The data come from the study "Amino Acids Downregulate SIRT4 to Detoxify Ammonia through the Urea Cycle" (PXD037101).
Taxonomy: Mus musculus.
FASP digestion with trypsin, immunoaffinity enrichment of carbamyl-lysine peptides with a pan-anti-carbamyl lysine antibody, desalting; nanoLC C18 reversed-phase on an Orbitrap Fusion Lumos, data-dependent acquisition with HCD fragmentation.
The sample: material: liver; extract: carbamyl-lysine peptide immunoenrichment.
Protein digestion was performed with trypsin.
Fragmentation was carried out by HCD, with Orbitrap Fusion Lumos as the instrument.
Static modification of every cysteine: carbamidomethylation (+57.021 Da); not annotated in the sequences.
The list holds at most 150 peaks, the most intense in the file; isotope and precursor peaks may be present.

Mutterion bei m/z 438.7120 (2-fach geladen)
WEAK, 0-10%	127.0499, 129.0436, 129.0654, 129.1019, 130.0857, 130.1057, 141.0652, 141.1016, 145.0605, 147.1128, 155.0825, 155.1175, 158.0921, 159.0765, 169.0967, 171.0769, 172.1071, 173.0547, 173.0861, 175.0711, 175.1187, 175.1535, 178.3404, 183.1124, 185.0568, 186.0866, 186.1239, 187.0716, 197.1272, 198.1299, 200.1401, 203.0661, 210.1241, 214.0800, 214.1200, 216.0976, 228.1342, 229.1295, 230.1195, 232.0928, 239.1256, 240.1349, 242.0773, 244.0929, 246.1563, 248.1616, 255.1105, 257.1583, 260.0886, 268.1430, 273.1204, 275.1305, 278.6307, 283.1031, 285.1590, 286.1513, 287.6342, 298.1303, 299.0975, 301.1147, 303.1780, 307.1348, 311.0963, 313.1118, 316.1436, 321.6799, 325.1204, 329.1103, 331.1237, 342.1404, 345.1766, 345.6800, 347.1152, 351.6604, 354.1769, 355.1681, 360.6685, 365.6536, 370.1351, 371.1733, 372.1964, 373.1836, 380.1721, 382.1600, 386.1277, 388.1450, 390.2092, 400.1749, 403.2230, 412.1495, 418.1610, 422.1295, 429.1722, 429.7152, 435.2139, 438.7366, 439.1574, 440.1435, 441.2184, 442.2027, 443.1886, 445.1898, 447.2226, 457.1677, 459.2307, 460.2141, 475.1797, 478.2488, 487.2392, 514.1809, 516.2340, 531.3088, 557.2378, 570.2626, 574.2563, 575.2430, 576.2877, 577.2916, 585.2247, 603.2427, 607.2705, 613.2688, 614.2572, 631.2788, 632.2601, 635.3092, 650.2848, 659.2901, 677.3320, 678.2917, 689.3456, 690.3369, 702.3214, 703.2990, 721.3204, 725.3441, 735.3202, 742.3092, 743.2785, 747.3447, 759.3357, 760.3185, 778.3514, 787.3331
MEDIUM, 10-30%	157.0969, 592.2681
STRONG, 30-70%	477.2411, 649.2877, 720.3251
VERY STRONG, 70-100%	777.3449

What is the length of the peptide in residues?
Its length is 10 residues.

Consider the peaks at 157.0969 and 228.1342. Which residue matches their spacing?
Difference 71.0373, in line with alanine (A) (residue mass 71.0371).

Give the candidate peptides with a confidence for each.
1. VGAGDSSGAR (prob. 99%)

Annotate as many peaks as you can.
777.3449 y9
649.2877 y7
477.2411 y5
720.3251 y8
157.0969 b2
592.2681 y6
390.2092 y4
129.1019 a2
175.1187 y1
129.0654 int(GA)
303.1780 y3
759.3357 y9-H2O
380.1721 y9-H2O 2+
760.3185 y9-NH3
301.1147 int(GAGD)
228.1342 b3
286.1513 y3-NH3
373.1836 y4-NH3
158.0921 y1-NH3
244.0929 int(AGD)
459.2307 y5-H2O
778.3514 y9 iso1
632.2601 y7-NH3
460.2141 y5-NH3
186.0866 int(GAG)
229.1295 y2-NH3
702.3214 y8-H2O
575.2430 y6-NH3
316.1436 y7-H2O 2+
703.2990 y8-NH3
173.0547 int(GD)
260.0886 int(GDS)
246.1563 y2
203.0661 int(DS)
331.1237 int(AGDS)
175.0711 int(SS)
216.0976 int(SGA)
257.1583 a4
372.1964 y4-H2O
351.6604 y8-H2O 2+
285.1590 b4
242.0773 int(GDS-H2O)
360.6685 y8 2+
232.0928 int(SSG)
230.1195 y5-H2O 2+
210.1241 b3-H2O
478.2488 y5 iso1
287.6342 y6-H2O 2+
127.0499 int(SG-H2O)
145.0605 int(SG)
214.0800 int(SSG-H2O)
239.1256 y5 2+
130.1057 a2 iso1
200.1401 a3
185.0568 int(DS-H2O)

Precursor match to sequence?
Compared with the calculated m/z (438.7121), the error amounts to -0.3 ppm.

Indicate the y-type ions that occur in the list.
y1, y2, y3, y4, y5, y6, y7, y8 and y9.

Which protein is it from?
Very-long-chain (3R)-3-hydroxyacyl-CoA dehydratase 2 (Hacd2, Q9D3B1), residues 20 to 29.